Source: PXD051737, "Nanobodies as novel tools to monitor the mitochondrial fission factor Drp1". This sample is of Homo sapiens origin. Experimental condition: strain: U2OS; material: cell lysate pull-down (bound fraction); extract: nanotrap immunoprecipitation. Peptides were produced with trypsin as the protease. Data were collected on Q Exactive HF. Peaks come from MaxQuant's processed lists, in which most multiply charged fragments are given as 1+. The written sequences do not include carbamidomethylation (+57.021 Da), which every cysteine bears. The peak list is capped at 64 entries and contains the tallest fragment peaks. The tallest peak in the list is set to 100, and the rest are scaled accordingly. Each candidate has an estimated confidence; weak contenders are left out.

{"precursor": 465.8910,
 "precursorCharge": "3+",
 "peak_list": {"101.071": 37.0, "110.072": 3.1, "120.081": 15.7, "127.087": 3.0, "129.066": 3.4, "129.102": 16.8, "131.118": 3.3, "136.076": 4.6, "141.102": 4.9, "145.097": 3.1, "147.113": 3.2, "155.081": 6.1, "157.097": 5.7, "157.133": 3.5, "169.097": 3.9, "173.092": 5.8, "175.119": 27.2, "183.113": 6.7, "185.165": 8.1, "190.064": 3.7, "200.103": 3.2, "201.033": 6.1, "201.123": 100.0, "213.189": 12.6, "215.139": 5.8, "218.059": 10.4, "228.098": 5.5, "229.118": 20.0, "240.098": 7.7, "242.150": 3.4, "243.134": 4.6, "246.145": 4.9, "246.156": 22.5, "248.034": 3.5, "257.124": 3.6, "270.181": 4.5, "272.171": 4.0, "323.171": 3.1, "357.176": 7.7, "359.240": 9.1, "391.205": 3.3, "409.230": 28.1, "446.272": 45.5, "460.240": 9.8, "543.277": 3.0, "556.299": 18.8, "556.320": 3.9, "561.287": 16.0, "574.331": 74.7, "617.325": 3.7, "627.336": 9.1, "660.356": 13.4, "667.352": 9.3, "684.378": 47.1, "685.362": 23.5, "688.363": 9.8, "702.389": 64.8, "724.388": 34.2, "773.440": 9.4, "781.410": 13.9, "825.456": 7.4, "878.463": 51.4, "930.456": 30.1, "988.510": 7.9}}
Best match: GCTAQPGPAFPHR
Conf.: 99%
Next best: nothing close
Mods: only the fixed ones; Theoretical neutral mass: 1394.6514 Da; Matched intensity: 27%; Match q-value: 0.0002; Precursor neutral mass: 1394.651 Da; Order taken from the database: G1-C2, T3-Q5, P11-H12
Assigned peaks: 101.07 (immonium Q) | 110.07 (immonium H) | 120.08 (immonium F) | 175.12 (y1) | 190.06 (a2) | 218.06 (b2) | 323.17 (internal PGPA) | 391.21 (y7 2+) | 409.23 (y3) | 556.30 (y4) | 627.34 (y5) | 724.39 (y6) | 781.41 (y7) | 878.46 (y8)